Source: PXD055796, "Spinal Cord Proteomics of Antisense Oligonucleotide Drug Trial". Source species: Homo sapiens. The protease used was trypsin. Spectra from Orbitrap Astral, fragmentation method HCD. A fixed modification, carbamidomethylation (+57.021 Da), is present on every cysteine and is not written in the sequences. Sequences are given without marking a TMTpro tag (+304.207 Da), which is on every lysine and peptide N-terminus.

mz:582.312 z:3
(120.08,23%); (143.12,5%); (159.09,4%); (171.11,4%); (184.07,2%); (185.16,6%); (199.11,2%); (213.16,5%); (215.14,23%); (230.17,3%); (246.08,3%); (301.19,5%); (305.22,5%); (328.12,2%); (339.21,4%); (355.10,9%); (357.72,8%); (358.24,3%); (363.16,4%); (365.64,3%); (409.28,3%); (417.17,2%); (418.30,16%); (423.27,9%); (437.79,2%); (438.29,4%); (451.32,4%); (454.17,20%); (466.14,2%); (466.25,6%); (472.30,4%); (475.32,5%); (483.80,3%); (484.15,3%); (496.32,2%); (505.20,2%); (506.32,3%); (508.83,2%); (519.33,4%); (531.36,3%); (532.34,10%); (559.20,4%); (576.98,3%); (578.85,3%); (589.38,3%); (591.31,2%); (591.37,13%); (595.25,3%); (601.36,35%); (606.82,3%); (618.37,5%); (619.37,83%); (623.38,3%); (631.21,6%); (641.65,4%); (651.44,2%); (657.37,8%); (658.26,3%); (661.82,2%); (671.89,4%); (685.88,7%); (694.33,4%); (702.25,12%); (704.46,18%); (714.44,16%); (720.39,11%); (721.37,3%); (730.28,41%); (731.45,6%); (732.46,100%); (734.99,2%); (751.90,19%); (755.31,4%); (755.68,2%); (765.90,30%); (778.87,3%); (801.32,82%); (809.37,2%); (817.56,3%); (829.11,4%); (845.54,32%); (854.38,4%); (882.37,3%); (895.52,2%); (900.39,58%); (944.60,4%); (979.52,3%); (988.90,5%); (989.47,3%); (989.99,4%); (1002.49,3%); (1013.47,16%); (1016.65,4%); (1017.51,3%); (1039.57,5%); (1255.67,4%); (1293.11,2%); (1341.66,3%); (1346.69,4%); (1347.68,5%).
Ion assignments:
imm(F): 120.08
int. VA-CO: 143.12
int. VA: 171.11
int. IV-CO: 185.16
int. IV: 213.16
y2: 215.14
tag ion: 305.22
b1: 418.30
int. E[Cation:Na]GCP: 466.14
b2: 475.32
b3: 532.34
a4: 591.37
b4-H2O: 601.36
b4: 619.37
a5: 704.46
b5-H2O: 714.44
y6: 730.28
b5: 732.46
y7: 801.32
b6: 845.54
y8-H2O: 882.37
y8: 900.39
b7: 944.60
y9: 1013.47
What it could be:
- LGGSLIVAFEGCPV with a sodium ion in place of a proton (+21.982 Da); the site is not settled: good, 90%
Precursor neutral mass: 1743.914 Da